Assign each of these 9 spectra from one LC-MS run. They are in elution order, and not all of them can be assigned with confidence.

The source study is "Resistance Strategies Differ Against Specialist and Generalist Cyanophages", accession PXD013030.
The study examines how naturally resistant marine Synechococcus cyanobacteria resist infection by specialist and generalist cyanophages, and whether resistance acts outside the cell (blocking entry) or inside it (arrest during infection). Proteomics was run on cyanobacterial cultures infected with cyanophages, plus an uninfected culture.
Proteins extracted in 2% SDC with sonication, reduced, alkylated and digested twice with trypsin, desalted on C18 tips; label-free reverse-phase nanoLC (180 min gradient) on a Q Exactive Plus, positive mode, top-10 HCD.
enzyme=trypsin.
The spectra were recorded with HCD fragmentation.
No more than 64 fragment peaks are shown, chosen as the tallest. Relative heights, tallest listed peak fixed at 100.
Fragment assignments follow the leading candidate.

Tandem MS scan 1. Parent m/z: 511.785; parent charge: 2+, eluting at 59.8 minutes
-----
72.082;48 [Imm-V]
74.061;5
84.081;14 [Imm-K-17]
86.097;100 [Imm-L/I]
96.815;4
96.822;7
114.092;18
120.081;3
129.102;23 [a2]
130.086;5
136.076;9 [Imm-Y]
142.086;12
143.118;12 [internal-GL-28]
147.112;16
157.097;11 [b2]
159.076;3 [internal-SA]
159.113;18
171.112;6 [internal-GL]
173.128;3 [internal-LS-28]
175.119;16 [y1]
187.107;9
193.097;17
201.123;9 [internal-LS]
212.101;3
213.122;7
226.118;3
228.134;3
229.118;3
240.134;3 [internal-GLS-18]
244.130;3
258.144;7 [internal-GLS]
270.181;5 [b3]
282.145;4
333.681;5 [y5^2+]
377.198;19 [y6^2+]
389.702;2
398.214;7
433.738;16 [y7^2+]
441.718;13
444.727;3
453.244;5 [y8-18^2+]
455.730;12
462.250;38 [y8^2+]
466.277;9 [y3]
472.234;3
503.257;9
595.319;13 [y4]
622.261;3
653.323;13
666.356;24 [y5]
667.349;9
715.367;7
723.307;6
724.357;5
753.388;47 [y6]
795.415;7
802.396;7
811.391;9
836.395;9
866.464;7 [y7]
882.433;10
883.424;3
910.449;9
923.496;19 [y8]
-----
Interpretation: VGLSAEYKR
Posterior probability: 99%
Theoretical neutral mass: 1021.5556 Da
Explained intensity: 62%
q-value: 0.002
Order not fixed by the main ion series: Y7-K8

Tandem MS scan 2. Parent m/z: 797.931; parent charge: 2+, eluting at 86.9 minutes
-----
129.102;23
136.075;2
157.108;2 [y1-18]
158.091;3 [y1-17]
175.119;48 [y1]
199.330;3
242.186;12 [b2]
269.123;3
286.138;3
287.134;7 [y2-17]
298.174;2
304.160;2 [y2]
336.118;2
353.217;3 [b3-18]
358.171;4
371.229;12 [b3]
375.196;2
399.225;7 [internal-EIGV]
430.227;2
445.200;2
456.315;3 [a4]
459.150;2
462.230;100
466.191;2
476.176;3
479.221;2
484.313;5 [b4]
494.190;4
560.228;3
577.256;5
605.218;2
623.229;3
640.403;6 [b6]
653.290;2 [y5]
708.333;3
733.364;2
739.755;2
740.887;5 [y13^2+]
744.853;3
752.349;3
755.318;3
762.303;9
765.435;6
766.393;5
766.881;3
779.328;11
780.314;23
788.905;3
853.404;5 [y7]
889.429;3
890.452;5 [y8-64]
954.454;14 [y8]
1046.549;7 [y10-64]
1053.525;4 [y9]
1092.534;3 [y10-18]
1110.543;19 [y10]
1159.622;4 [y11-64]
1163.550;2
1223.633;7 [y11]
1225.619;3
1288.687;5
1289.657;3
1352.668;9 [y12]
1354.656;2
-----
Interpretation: LKEIGVTTVM(ox)TTER picked at isotope +1
Posterior probability: 99%
Theoretical neutral mass: 1592.8444 Da
Explained intensity: 42%
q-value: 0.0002
Order not fixed by the main ion series: T8-V9, M10-T12

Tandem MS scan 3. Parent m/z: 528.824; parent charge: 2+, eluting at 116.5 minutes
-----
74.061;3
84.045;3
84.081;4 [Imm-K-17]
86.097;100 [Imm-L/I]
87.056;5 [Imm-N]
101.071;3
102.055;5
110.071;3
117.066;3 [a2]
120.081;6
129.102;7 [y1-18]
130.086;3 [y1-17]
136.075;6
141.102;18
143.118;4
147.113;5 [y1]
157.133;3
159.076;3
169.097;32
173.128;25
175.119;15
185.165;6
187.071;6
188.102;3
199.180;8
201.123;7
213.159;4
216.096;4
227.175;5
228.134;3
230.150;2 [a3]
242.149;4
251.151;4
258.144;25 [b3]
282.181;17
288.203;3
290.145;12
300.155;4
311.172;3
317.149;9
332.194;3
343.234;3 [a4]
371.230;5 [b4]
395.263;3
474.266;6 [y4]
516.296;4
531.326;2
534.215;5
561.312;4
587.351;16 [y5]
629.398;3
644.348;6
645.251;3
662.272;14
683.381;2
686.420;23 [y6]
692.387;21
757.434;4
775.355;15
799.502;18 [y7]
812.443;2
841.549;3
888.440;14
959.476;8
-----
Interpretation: SGIIVLNNVK
Posterior probability: 99%
Theoretical neutral mass: 1055.6339 Da
Explained intensity: 40%
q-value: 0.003
Order not fixed by the main ion series: S1-I3, N7-V9

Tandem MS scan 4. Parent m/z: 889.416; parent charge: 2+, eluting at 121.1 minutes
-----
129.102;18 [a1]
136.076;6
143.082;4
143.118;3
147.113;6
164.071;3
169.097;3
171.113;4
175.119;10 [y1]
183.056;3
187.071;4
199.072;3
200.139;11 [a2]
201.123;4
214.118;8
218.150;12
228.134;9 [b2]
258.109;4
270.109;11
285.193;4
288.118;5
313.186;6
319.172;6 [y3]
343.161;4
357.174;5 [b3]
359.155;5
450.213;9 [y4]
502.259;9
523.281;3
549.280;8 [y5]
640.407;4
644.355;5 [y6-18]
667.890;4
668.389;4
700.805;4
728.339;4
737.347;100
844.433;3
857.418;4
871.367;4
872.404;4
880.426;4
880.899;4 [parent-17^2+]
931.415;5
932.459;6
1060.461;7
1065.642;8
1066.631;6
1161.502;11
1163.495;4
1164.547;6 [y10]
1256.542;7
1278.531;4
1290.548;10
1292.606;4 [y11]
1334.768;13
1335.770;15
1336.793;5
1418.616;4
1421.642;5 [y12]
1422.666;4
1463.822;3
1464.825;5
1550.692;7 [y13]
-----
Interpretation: (cam)-VAEEQNC(cam)DLIVMGSR
Posterior probability: 70%

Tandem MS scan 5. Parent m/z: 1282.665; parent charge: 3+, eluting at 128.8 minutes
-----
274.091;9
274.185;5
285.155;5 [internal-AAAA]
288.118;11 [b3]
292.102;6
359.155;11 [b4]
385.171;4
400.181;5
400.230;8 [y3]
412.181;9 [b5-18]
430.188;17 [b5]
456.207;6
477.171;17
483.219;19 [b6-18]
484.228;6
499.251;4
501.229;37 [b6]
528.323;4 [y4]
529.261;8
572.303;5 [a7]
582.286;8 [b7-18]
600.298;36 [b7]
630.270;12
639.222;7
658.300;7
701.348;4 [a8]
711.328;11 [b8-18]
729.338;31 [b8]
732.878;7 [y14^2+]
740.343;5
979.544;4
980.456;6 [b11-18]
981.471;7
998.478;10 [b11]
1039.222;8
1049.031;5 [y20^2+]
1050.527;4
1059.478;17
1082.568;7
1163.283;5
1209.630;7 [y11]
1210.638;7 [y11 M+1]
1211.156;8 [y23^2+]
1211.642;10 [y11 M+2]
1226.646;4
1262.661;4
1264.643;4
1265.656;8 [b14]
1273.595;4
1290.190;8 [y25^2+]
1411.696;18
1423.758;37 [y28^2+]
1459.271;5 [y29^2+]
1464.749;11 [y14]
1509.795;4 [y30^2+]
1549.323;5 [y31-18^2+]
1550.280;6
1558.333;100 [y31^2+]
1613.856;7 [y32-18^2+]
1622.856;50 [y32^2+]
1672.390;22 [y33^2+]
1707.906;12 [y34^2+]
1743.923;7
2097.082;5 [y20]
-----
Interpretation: TDAAAAVEPTAPAVSAPVKPTVSFTPASPSSSSHVKPQR picked at isotope +2
Posterior probability: 90%
Theoretical neutral mass: 3842.9803 Da
Explained intensity: 73%
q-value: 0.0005
Order not fixed by the main ion series: T1-A3, P12-V14, S15-A16, P17-K19, P20-T25, P26-S28, P29-V35, P37-R39

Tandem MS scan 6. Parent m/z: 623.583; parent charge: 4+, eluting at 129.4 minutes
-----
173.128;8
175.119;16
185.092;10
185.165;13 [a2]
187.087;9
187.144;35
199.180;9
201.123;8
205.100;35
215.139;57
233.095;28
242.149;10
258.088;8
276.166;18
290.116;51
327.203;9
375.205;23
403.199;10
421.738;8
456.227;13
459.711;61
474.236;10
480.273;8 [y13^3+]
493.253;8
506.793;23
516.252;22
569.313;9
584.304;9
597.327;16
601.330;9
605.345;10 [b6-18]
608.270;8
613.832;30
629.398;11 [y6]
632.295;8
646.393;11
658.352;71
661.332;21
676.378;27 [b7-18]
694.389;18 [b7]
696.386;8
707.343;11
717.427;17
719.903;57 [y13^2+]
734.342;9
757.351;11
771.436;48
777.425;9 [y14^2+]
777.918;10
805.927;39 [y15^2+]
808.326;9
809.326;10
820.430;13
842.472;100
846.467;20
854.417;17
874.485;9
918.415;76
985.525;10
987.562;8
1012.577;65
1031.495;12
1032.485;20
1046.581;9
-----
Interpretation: VIHTATAWGDPERAEQVNVVAVK picked at isotope +1
Posterior probability: 60%

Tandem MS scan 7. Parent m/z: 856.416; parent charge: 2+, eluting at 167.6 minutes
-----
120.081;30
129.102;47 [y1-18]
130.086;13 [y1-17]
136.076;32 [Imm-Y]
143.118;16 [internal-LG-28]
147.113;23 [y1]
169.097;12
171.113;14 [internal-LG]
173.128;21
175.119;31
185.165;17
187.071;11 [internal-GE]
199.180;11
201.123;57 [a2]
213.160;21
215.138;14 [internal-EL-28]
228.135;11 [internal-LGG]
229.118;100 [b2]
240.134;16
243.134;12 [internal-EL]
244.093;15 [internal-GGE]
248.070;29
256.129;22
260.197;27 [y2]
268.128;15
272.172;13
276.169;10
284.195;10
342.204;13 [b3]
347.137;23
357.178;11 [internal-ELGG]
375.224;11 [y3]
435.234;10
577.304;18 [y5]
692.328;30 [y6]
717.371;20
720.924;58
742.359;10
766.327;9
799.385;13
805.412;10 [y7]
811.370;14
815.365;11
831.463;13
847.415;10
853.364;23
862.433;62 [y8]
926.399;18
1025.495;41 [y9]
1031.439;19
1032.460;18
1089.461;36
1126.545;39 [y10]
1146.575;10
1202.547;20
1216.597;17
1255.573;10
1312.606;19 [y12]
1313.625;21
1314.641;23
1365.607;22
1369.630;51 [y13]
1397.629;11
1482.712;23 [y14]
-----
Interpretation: VELGGETYGIDAMDLK picked at isotope +1
Posterior probability: 99%
Theoretical neutral mass: 1709.8182 Da
Explained intensity: 51%
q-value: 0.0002
Order not fixed by the main ion series: V1-E2, G5-E6, A12-M13

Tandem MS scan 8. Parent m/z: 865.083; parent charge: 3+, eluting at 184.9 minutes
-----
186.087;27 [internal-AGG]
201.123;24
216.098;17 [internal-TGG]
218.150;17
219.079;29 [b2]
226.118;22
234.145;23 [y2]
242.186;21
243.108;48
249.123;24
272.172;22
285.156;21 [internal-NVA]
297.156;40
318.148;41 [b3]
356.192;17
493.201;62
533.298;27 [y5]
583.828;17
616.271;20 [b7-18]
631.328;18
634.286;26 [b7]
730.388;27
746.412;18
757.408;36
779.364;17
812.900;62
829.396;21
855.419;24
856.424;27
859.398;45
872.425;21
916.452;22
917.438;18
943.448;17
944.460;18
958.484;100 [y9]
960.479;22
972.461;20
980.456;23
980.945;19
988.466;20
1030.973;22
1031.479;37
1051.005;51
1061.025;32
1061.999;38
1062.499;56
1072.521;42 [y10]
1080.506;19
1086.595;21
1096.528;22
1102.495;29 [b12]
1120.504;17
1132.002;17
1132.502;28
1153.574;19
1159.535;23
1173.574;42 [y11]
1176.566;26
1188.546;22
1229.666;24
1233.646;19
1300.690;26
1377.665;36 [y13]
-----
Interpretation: M(ox)AVTGGTPWAGGLGFTNPDNVALDSK picked at isotope +1
Posterior probability: 90%
Theoretical neutral mass: 2591.2326 Da
Explained intensity: 27%
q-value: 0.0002
Order not fixed by the main ion series: M1-A2, T4-T7, P8-G12, G14-F15, P18-V21, A22-D24, S25-K26

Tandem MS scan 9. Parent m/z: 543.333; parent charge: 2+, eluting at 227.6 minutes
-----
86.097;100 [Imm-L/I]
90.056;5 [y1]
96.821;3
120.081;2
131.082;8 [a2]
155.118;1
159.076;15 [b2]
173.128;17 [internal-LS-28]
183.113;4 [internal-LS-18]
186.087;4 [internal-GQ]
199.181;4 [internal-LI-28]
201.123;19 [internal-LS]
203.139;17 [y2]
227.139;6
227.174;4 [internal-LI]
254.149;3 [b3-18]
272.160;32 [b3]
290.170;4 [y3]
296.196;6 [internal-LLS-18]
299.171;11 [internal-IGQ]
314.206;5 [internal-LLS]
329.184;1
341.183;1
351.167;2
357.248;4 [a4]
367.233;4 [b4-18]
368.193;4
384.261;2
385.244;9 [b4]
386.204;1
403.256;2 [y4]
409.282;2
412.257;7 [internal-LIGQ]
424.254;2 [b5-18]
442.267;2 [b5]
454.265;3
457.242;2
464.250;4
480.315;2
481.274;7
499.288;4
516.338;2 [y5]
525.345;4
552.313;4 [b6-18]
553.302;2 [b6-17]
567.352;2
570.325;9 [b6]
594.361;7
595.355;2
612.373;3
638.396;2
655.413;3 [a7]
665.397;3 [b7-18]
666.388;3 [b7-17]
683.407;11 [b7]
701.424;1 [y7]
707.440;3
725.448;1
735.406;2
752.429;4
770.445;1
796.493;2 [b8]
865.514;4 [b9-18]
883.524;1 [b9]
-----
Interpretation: SALIGQLLSLA
Posterior probability: 99%
Theoretical neutral mass: 1084.6492 Da
Explained intensity: 81%
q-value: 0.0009
Order not fixed by the main ion series: S1-A2